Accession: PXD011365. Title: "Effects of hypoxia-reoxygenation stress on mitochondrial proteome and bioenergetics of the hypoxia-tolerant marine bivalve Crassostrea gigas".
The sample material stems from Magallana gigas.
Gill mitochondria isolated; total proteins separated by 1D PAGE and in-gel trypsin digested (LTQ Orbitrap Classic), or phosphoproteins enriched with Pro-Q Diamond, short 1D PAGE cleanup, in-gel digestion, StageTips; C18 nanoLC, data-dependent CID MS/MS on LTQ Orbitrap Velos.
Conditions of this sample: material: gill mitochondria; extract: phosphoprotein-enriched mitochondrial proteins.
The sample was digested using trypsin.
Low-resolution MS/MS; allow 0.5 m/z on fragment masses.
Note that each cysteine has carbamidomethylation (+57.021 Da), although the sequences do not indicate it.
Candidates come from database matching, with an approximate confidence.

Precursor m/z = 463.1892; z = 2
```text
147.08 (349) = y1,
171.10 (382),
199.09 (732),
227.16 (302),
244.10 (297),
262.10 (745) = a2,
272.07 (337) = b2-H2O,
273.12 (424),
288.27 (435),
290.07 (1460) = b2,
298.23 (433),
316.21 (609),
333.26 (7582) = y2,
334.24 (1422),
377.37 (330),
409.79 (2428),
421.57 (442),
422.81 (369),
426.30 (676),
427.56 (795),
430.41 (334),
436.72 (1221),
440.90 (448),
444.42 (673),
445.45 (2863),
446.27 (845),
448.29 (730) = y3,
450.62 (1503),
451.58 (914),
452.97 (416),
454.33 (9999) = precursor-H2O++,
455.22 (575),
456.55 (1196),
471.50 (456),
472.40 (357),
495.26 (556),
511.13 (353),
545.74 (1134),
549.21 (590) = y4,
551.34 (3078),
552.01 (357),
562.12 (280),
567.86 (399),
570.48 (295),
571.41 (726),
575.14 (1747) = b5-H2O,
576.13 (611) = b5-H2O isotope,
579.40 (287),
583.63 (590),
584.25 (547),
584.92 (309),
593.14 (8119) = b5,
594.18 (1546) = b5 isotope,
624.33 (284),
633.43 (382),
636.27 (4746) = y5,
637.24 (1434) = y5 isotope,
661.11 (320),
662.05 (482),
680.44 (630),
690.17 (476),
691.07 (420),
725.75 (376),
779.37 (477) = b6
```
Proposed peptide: CESTDWK 98%
Modified residues: only the fixed ones | Formula: C38H56N10O15S | Precursor error: -1.0 ppm | Matched intensity: 54% | Bonds covered: 5 of 6 | Neutral mass: 924.364 Da